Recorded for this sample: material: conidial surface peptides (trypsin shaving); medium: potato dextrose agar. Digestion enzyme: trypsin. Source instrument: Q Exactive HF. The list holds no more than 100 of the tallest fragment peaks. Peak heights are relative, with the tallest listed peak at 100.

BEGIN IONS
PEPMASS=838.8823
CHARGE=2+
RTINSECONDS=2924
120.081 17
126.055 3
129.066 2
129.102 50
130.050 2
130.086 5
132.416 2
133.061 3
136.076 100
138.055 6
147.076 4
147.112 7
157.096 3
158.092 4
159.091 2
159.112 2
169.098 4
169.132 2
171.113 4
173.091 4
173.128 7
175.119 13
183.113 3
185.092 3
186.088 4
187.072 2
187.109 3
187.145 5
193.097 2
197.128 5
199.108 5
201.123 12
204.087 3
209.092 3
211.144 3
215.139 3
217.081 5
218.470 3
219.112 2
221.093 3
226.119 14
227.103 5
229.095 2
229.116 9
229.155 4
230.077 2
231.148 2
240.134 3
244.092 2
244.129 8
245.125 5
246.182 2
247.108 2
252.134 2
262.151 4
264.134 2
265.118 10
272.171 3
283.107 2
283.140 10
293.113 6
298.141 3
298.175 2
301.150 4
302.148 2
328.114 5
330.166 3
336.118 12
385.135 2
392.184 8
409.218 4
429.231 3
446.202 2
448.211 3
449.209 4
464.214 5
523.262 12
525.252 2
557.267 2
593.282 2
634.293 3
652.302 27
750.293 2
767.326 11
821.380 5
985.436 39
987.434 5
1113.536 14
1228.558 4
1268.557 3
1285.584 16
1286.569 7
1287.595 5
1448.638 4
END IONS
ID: [Formyl]-SIYGDKFADENFSR (confidence 85%); alternatively S[Formyl]IYGDKFADENFSR (confidence 5%)
These differ only in where the modification sits.
Modifications: formylation on the N-terminus; Elemental formula: C74H105N19O26; Error: +1.3 ppm; Backbone bonds with an ion: 11 of 13; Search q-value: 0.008; Measured neutral mass: 1675.750 Da; Stretches of unproven order: S1-I2, F7-A8
Fragment matches (top candidate): 175.119 is y1 +R; 262.151 is y2 +S; 409.218 is y3 +F; 523.262 is y4 +N; 652.302 is y5 +E; 767.326 is y6 +D; 985.436 is y8 +FA; 1113.536 is y9 +K; 557.267 is y9^2; 1228.558 is y10 +D; 1285.584 is y11 +G; 1448.638 is y12 +Y; 229.116 is b2 +[Formyl]-SI; 392.184 is b3 +Y; 449.209 is b4 +G; 1268.557 is b11; 158.092 is y1-NH3; 245.125 is y2-NH3; 634.293 is y5-H2O; 750.293 is y6-NH3; 821.380 is b7-H2O; 201.123 is a2; 187.072 is internal-AD; 193.097 is internal-YG-CO; 219.112 is internal-FA; 221.093 is internal-YG; 244.092 is internal-EN; 244.129 is internal-DK; 301.150 is internal-GDK; 336.118 is internal-YGD; 464.214 is internal-YGDK; 120.081 is immonium F; 136.076 is immonium Y